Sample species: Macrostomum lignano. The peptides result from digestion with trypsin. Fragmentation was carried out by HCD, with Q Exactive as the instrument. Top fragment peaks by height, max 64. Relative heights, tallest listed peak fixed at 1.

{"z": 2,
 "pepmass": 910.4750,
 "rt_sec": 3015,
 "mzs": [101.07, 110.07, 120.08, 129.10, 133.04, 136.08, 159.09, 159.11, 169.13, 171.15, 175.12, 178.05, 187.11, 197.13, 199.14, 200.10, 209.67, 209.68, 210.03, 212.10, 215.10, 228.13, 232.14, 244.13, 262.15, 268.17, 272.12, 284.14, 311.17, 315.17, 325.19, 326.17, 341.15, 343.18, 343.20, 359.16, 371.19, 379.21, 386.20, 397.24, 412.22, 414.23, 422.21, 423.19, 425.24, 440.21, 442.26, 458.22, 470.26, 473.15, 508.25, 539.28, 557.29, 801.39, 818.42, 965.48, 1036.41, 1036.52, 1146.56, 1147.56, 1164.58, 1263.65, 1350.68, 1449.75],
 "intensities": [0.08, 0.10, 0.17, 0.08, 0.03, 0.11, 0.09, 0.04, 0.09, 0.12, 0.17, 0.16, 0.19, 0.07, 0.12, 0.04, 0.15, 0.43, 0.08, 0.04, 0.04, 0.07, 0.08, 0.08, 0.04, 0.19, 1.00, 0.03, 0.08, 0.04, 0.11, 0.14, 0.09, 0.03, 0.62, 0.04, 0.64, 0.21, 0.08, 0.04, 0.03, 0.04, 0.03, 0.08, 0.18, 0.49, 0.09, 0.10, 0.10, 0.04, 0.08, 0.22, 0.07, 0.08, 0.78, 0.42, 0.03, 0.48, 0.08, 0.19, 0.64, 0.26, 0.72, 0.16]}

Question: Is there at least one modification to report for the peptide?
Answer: No, none to report.

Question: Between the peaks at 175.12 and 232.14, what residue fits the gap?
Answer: For a gap of 57.02, the match is glycine (G), with residue mass 57.02.

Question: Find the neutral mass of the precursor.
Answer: 1818.935 Da, from (m/z − 1.00728) × 2.

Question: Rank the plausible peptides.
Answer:
1) VGDVVSVQAFPNVEFGR | 0.99

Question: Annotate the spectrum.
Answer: 101.07 is Q immonium; 120.08 is F immonium; 129.10 is a_2+; 159.11 is int(VS-CO); 171.15 is int(VV-CO); 175.12 is y_1+; 187.11 is int(VS); 199.14 is int(VV); 200.10 is int(QA); 212.10 is int(PN); 215.10 is int(DV); 228.13 is int(VQ); 232.14 is y_2+; 244.13 is a_3+; 272.12 is b_3+; 311.17 is int(PNV); 315.17 is int(SVQ); 343.20 is a_4+; 371.19 is b_4+; 379.21 is y_3+; 386.20 is int(SVQA); 414.23 is int(VSVQ); 440.21 is int(PNVE); 442.26 is a_5+; 470.26 is b_5+; 508.25 is y_4+; 539.28 is b_6-H2O+; 557.29 is b_6+; 801.39 is y_7-NH3+; 818.42 is y_7+; 965.48 is y_8+; 1036.52 is y_9+; 1146.56 is y_10-H2O+; 1147.56 is y_10-NH3+; 1164.58 is y_10+; 1263.65 is y_11+; 1350.68 is y_12+; 1449.75 is y_13+

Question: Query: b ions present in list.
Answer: b3, b4, b5 and b6.